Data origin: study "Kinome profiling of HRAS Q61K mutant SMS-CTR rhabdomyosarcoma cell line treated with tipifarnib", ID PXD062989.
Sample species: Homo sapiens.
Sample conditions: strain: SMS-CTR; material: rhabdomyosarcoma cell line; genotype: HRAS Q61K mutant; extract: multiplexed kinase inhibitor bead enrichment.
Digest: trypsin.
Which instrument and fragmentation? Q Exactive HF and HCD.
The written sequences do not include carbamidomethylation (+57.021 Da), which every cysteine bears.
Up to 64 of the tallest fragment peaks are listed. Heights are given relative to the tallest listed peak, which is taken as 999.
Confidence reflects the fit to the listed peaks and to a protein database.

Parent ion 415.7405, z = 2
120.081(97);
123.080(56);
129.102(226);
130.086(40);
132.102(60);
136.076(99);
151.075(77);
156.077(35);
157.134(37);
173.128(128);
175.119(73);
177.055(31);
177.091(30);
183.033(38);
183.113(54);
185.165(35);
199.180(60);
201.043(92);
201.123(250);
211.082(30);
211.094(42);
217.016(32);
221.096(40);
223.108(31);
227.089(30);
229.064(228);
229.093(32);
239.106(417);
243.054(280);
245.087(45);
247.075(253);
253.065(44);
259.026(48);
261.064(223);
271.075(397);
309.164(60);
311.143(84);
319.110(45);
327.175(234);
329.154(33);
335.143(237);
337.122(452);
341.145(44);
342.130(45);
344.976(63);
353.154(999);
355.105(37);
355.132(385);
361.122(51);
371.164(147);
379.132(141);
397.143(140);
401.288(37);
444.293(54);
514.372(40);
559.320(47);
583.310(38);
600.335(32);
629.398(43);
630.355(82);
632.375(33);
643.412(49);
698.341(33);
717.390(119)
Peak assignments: y1 at 175.119; y4 at 444.293; y5 at 559.320; y6 at 630.355; y7 at 717.390; b2 at 201.123; b2-H2O at 183.113; a2 at 173.128
Candidates, best first:
1. LSADVLGR, favoured, 80%